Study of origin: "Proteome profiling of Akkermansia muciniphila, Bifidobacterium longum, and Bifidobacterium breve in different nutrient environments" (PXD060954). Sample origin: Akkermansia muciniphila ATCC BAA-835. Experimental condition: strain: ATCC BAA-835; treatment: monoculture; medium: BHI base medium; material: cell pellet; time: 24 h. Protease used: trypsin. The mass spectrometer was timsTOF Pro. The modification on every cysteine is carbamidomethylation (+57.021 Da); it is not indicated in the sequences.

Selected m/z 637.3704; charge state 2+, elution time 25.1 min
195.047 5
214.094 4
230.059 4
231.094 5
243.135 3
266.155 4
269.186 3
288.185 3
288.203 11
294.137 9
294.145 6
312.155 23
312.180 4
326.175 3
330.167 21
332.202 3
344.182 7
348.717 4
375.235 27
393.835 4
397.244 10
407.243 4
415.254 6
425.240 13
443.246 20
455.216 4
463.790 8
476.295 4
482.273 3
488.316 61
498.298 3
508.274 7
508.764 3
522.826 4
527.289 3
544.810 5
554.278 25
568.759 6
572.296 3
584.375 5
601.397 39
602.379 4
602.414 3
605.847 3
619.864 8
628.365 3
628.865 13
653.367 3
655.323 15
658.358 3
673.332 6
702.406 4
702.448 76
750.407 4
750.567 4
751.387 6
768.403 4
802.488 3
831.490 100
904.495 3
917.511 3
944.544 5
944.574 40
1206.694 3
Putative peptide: ETVLETLISIR
Confidence: 0.99
Lower-ranked matches: n/a
Modified residues: none; Elemental formula: C56H100N14O19; Mass error: -2.1 ppm; Intensity explained: 76%; Cleavages seen: 8 of 10; Protein: Delta-aminolevulinic acid dehydratase (Amuc_1730, B2UMJ2); Protein positions: 299-309; Precursor neutral mass: 1272.726 Da; Order taken from the database: E1-T2, I10-R11
Identified fragments: {"b2": 231.094, "internal LE": 243.135, "y2": 288.203, "b3-H2O": 312.155, "b3": 330.167, "internal LET": 344.182, "y3": 375.235, "y7-H2O 2+": 407.243, "a4": 415.254, "b4-H2O": 425.240, "b4": 443.246, "y8-H2O 2+": 463.790, "y4": 488.316, "b5-H2O": 554.278, "b5": 572.296, "y5-NH3": 584.375, "y5": 601.397, "prec-H2O 2+": 628.365, "prec-NH3 2+": 628.865, "b6-H2O": 655.323, "b6": 673.332, "y6": 702.448, "b7-H2O": 768.403, "y7": 831.490, "y8": 944.574}